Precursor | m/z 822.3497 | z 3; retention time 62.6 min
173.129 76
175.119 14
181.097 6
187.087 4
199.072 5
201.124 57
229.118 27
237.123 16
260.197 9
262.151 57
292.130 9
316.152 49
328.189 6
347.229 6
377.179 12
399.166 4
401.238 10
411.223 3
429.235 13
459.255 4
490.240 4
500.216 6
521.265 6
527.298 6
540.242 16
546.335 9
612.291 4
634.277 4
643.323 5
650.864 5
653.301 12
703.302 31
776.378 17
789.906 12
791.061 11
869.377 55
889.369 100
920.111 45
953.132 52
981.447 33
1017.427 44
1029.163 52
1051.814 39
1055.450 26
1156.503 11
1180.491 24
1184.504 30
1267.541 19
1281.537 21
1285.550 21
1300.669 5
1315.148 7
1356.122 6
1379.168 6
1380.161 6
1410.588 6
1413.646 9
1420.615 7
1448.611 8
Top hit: GREFYSEWETYQGEYYDSR (confidence 99%)
Mods: none; Chemical formula: C111H145N27O38; Calculated monoisotopic mass: 2464.0244 Da; Share of listed intensity explained: 46%; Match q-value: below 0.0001; Protein's organism: Mus musculus; Precursor neutral mass: 2464.027 Da; Residues whose order the peaks leave open: G1-F4, S6-E7, G13-E14
Explained peaks: 175.119 (y1); 262.151 (y2); 292.130 (int(YQ)); 377.179 (y3); 490.240 (b4); 500.216 (y8-H2O^2+); 540.242 (y4); 634.277 (b10-H2O^2+); 653.301 (b5); 703.302 (y5); 869.377 (b7); 889.369 (y7); 1017.427 (y8); 1055.450 (b8); 1156.503 (a9); 1180.491 (y9); 1184.504 (b9); 1267.541 (b10-H2O); 1281.537 (y10); 1285.550 (b10); 1410.588 (y11); 1420.615 (a11); 1448.611 (b11)
Looks chimeric with: TVDIVEEESGAPGEEQRRWEEAQLGAASLK (4+, m/z 821.91): 201.124 (b2); 260.197 (y2); 316.152 (b3); 347.229 (y3); 429.235 (b4); 1413.646 (b14)

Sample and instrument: Derived from Mus musculus. Sample conditions: material: nuclear extract; extract: GFP-trap immunoprecipitate. Digestion was done with trypsin. Fragmentation was carried out by HCD, with Q Exactive HF-X as the instrument.